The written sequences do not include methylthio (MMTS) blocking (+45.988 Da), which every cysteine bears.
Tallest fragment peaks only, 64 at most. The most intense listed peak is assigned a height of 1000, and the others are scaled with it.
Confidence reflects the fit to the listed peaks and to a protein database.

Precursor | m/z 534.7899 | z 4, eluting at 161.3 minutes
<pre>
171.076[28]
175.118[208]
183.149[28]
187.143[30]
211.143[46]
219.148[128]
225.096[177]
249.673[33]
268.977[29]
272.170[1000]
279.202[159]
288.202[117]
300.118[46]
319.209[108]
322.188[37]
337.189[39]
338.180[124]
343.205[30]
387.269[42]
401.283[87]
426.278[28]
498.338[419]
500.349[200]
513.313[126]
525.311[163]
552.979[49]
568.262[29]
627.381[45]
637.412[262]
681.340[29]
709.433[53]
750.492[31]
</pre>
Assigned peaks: 175.12: y1 +R | 288.20: y2 +L | 401.28: y3 +L | 498.34: y4 +P | 249.67: y4²⁺ | 627.38: y5 +E | 225.10: b2 +SH | 338.18: b3 +I
Hits:
  SHIVDEDKLLDMLEPLLR [0.90]
Precursor mass error: +0.4 ppm | Share of listed intensity explained: 31% | Cleavages seen: 7 of 17 | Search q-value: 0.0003

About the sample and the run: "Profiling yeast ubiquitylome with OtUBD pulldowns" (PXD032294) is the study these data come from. Material from Saccharomyces cerevisiae was analysed. Experimental condition: material: whole cell lysate, affinity pulldown eluate; medium: YPD; time: mid-exponential phase. Digestion: trypsin. MS/MS acquired on Q Exactive.